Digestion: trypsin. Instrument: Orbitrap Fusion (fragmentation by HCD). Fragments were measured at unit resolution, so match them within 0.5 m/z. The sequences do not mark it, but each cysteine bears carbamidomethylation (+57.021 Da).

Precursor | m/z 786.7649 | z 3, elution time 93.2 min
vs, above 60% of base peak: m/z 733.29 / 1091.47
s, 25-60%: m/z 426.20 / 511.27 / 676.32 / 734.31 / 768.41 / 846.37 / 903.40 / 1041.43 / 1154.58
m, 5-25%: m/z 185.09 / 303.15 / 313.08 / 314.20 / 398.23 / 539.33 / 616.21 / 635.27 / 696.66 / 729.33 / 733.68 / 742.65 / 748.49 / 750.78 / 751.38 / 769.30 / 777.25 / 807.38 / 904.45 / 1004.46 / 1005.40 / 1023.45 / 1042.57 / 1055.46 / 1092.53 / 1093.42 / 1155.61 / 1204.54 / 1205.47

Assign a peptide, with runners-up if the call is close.
ALAGLLSGETQIISTGLGELMGAR
Posterior probability: 99%

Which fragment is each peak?
| m/z | ion |
|---|---|
| 303.15 | y3+ |
| 676.32 | y6+ |
| 733.29 | y7+ |
| 846.37 | y8+ |
| 903.40 | y9+ |
| 1004.46 | y10+ |
| 1091.47 | y11+ |
| 1204.54 | y12+ |
| 185.09 | b2+ |
| 313.08 | b4+ |
| 426.20 | b5+ |
| 539.33 | b6+ |
| 1041.43 | b11+ |
| 1154.58 | b12+ |
| 398.23 | a5+ |
| 511.27 | a6+ |
| 1023.45 | y20++ or b11-H2O+ |
| 904.45 | y9+ M+1 |
| 1005.40 | y10+ M+1 |
| 1042.57 | b11+ M+1 |
| 1155.61 | b12+ M+1 |
| 1205.47 | y12+ M+1 |

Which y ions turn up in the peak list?
y3, y6, y7, y8, y9, y10, y11 and y12.